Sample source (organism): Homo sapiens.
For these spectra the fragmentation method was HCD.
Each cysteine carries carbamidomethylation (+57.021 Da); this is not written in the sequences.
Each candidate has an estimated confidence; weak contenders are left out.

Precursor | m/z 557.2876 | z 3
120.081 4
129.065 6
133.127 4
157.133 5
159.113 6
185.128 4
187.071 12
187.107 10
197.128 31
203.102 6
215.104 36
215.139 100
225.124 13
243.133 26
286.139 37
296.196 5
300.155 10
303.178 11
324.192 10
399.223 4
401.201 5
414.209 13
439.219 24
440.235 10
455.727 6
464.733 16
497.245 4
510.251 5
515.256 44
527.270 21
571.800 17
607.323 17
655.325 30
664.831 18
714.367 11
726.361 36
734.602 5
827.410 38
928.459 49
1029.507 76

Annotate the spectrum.
303.178 → y2
440.235 → y3
527.270 → y4
655.325 → y5
726.361 → y6
827.410 → y7
414.209 → y7 2+
928.459 → y8
464.733 → y8 2+
1029.507 → y9
515.256 → y9 2+
571.800 → y10 2+
607.323 → y11 2+
664.831 → y12 2+
714.367 → y13 2+
243.133 → b2
455.727 → y8-H2O 2+
225.124 → b2-H2O
324.192 → b3-H2O
439.219 → b4-H2O
510.251 → b5-H2O
215.139 → a2
157.133 → int AI-CO
185.128 → int AI
187.071 → int DA
187.107 → int VD-CO
203.102 → int TT
215.104 → int VD
286.139 → int VDA
300.155 → int DAI
399.223 → int IVDA
401.201 → int DAIT

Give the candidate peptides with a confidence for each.
EIVDAITTTAQSHQR
Match probability: 99%

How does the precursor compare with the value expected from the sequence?
The expected m/z is 557.2883, making the error -1.3 ppm.